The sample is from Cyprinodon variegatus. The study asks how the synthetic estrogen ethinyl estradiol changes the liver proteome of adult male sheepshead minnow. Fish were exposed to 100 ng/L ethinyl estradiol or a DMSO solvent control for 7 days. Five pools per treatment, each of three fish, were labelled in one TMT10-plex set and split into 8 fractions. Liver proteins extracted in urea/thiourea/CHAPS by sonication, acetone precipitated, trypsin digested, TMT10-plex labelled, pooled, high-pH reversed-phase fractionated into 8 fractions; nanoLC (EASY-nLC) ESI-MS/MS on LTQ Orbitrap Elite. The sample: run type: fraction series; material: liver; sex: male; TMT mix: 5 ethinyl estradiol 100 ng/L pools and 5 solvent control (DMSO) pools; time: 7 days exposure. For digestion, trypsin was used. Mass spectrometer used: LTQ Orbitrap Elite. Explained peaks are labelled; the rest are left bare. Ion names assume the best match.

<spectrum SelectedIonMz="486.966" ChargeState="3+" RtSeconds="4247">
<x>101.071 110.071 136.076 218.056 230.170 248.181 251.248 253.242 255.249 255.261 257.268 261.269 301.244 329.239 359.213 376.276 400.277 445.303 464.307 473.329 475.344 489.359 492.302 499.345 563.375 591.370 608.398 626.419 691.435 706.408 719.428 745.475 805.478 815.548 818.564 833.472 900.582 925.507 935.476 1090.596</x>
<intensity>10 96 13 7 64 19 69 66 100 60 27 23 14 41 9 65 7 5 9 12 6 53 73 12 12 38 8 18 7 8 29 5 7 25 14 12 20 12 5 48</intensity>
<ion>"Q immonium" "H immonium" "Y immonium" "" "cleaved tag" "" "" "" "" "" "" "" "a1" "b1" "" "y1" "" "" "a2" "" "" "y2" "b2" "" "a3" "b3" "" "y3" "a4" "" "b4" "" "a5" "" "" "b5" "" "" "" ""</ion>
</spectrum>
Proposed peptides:
- (+229.16)-VYVQNHLK(+229.16): 0.99
Mods: a TMT 6/10/11-plex tag on the N-terminus and a TMT 6/10/11-plex tag on K8 | Chemical formula: C62[13C]8H113N15[15N]2O16 | Calculated mass: 1457.8760 Da | Bond coverage: 7 of 7 | Source protein: NADPH--cytochrome P450 reductase (POR, A0A3Q2CN51) | Residues: 601-608 | Taxon: Cyprinodon variegatus | Observed mass: 1457.876 Da